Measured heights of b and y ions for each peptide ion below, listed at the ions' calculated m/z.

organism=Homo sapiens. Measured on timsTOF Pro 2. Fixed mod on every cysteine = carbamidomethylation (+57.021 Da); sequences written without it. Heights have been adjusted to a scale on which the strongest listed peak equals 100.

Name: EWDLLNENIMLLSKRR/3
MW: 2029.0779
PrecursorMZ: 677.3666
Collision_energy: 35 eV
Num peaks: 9
452.281 100 y7^2+
544.240 42 b4
565.845 7 y9^2+
687.388 63 y11^2+
743.930 53 y12^2+
800.472 56 y13^2+
850.440 38 b14^2+
857.985 55 y14^2+
903.556 74 y7

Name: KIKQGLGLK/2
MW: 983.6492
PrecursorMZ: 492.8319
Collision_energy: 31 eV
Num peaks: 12
260.197 29 y2
317.218 17 y3
430.302 16 y4
487.324 100 y5
498.340 19 b4
555.361 27 b5
615.382 61 y6
668.445 47 b6
725.467 43 b7
743.477 16 y7
838.551 63 b8
856.561 73 y8

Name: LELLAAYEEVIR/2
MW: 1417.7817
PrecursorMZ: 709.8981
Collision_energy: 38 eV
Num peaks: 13
243.134 47 b2
356.218 28 b3
469.302 33 b4
611.376 25 b6
645.357 27 y5
774.440 41 b7
808.420 41 y6
879.457 31 y7
950.494 100 y8
1063.578 43 y9
1131.593 48 b10
1176.662 32 y10
1305.705 23 y11

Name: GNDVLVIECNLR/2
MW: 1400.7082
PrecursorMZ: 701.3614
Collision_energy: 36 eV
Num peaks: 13
287.099 68 b3
386.167 48 b4
402.246 35 y3
499.251 27 b5
562.277 68 y4
598.320 66 b6
691.319 84 y5
711.404 15 b7
804.403 100 y6
903.472 53 y7
1016.556 80 y8
1115.624 32 y9
1230.651 27 y10

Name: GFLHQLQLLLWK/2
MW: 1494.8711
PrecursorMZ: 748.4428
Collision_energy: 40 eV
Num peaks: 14
446.276 65 y3
455.240 57 b4
559.360 46 y4
583.299 63 b5
672.444 62 y5
696.383 15 b6
800.503 71 y6
824.441 100 b7
913.587 36 y7
937.525 23 b8
1041.646 77 y8
1050.609 7 b9
1163.693 40 b10
1178.704 46 y9

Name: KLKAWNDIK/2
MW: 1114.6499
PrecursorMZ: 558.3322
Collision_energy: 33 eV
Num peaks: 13
260.197 13 y2
370.281 16 b3
375.224 10 y3
441.318 11 b4
489.267 20 y4
627.398 19 b5
675.346 26 y5
741.441 17 b6
746.383 66 y6
856.468 100 b7
874.478 7 y7
969.552 42 b8
987.562 13 y8

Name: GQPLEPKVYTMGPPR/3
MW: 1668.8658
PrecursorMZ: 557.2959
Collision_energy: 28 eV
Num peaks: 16
369.224 20 y3
426.246 18 y4
557.286 40 y5
557.301 20 b10^2+
573.310 50 y10^2+
637.832 53 y11^2+
658.334 47 y6
694.374 25 y12^2+
742.900 100 y13^2+
821.397 30 y7
920.466 22 y8
1012.546 19 b9
1048.561 7 y9
1145.614 24 y10
1244.634 29 b11
1274.656 23 y11

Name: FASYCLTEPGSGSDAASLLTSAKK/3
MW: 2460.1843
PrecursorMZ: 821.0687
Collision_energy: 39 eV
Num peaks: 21
346.245 69 y3
433.277 37 y4
469.208 41 b4
534.325 100 y5
629.239 32 b5
647.409 75 y6
742.323 50 b6
745.396 96 y16^2+
760.493 34 y7
809.918 55 y17^2+
843.371 65 b7
847.525 55 y8
860.442 63 y18^2+
918.562 22 y9
972.413 54 b8
989.599 56 y10
996.999 45 y20^2+
1104.626 46 y11
1122.047 53 y22^2+
1270.541 25 b12
1357.573 26 b13

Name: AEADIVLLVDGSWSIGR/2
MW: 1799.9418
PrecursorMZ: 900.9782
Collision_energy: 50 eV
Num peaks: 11
432.257 75 y4
500.235 86 b5
599.304 83 b6
705.368 63 y6
712.388 80 b7
762.389 55 y7
877.416 100 y8
976.485 31 y9
1089.569 78 y10
1202.653 66 y11
1301.721 72 y12

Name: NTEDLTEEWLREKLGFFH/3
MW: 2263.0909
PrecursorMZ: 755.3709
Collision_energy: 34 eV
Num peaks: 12
460.167 40 b4
507.235 63 y4
573.251 55 b5
620.319 27 y5
731.385 65 y11^2+
748.414 22 y6
795.907 48 y12^2+
846.431 77 y13^2+
902.973 36 y14^2+
960.486 65 y15^2+
1025.007 100 y16^2+
1075.531 41 y17^2+

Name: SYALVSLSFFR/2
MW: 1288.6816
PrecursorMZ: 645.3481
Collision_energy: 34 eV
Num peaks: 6
322.140 59 b3
534.292 74 b5
756.404 80 y6
855.472 100 y7
968.556 76 y8
1039.594 35 y9

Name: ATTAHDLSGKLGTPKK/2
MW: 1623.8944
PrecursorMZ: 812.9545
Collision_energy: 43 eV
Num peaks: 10
482.236 44 b5
597.263 35 b6
771.509 55 y7
797.379 100 b8
828.530 70 y8
915.562 43 y9
982.495 56 b10
1028.646 69 y10
1143.673 51 y11
1280.732 40 y12

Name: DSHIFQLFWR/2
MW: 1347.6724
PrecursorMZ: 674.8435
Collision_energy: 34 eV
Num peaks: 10
340.125 86 b3
453.209 98 b4
508.267 55 y3
600.278 45 b5
728.336 41 b6
749.409 87 y5
841.420 55 b7
896.478 100 y6
988.489 68 b8
1009.562 77 y7